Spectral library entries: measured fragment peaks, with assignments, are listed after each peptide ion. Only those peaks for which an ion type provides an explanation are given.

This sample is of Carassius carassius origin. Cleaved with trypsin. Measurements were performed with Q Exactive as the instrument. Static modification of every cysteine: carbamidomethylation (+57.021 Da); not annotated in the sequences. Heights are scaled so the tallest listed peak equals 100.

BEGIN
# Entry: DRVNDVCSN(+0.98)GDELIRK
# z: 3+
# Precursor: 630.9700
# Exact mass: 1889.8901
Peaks
* 272.13 : 2 [b2]
* 300.64 : 5 [b5++]
* 303.21 : 5 [y2]
* 320.71 : 4 [y5-H2O++]
* 329.71 : 2 [y5++]
* 350.17 : 3 [b6++]
* 387.23 : 2 [y6++]
* 416.30 : 7 [y3]
* 465.20 : 2 [b8-NH3++]
* 485.25 : 7 [b4]
* 507.77 : 2 [y9-H2O++]
* 516.77 : 6 [y9++]
* 529.38 : 9 [y4]
* 583.25 : 2 [b5-NH3]
* 596.78 : 5 [y10++]
* 600.27 : 100 [b5]
* 624.96 : 2 [precursor-H2O+++]
* 625.30 : 5 [precursor-NH3+++]
* 640.41 : 2 [y5-H2O]
* 658.43 : 12 [y5]
* 671.35 : 11 [a6]
* 699.34 : 60 [b6]
* 773.45 : 8 [y6]
* 830.47 : 44 [y7]
* 859.37 : 14 [b7]
* 872.89 : 2 [b15++]
* 945.50 : 50 [y8]
* 1014.51 : 8 [y9-H2O]
* 1032.53 : 51 [y9]
* 1061.43 : 16 [b9]
* 1174.54 : 2 [y10-H2O]
* 1192.57 : 15 [y10]
* 1890.90 : 50 [precursor]
END
ID confidence: 0.99

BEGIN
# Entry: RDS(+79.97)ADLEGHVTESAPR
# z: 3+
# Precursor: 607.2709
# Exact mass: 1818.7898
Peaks
* 175.12 : 5 [y1]
* 195.09 : 1 [int(GH)]
* 255.14 : 4 [y2-NH3]
* 272.13 : 5 [b2]
* 272.17 : 2 [y2]
* 294.16 : 2 [int(GHV)]
* 341.16 : 2 [b3-H3PO4]
* 430.24 : 11 [y4]
* 477.24 : 5 [y9++]
* 527.22 : 7 [b5-H3PO4]
* 559.28 : 9 [y5]
* 580.74 : 5 [b10++]
* 598.31 : 5 [y11++]
* 625.20 : 6 [b5]
* 640.30 : 1 [b6-H3PO4]
* 642.32 : 5 [y6-H2O]
* 646.80 : 1 [b12-H3PO4++]
* 660.33 : 67 [y6]
* 738.29 : 2 [b6]
* 759.40 : 34 [y7]
* 769.35 : 10 [b7-H3PO4]
* 826.37 : 19 [b8-H3PO4]
* 867.32 : 6 [b7]
* 896.45 : 4 [y8]
* 924.35 : 15 [b8]
* 953.48 : 6 [y9]
* 963.43 : 20 [b9-H3PO4]
* 1061.40 : 32 [b9]
* 1381.66 : 6 [y13]
* 1819.80 : 100 [precursor]
END
ID confidence: 0.99

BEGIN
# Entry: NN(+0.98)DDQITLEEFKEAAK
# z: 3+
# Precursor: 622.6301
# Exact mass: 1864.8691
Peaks
* 201.12 : 2 [y2-NH3]
* 212.07 : 3 [b2-H2O]
* 213.05 : 2 [b2-NH3]
* 218.15 : 3 [y2]
* 230.08 : 15 [b2]
* 289.19 : 3 [y3]
* 327.09 : 3 [b3-H2O]
* 328.08 : 6 [b3-NH3]
* 345.11 : 3 [b3]
* 359.12 : 7 [int(DDQ)]
* 418.23 : 4 [y4]
* 443.10 : 7 [b4-NH3]
* 460.13 : 2 [b4]
* 467.24 : 9 [y8-H2O++]
* 476.24 : 8 [y8++]
* 546.33 : 7 [y5]
* 571.17 : 3 [b5-NH3]
* 693.39 : 10 [y6]
* 761.40 : 11 [y13++]
* 822.44 : 24 [y7]
* 876.41 : 8 [y15++]
* 933.47 : 8 [y8-H2O]
* 951.48 : 43 [y8]
* 1064.57 : 35 [y9]
* 1165.61 : 100 [y10]
* 1278.70 : 32 [y11]
* 1388.72 : 24 [y12-H2O]
* 1636.80 : 17 [y14]
END
ID confidence: 0.95

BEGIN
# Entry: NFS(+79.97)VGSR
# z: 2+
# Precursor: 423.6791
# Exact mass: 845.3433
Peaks
* 158.09 : 4 [y1-NH3]
* 175.12 : 15 [y1]
* 234.12 : 31 [a2]
* 245.09 : 7 [b2-NH3]
* 245.13 : 2 [y2-NH3]
* 262.12 : 6 [b2]
* 262.15 : 2 [y2]
* 302.14 : 2 [y3-NH3]
* 319.17 : 40 [y3]
* 331.14 : 16 [b3-H3PO4]
* 418.24 : 40 [y4]
* 487.26 : 100 [y5-H3PO4]
* 585.24 : 13 [y5]
* 634.33 : 26 [y6-H3PO4]
END
ID confidence: 0.99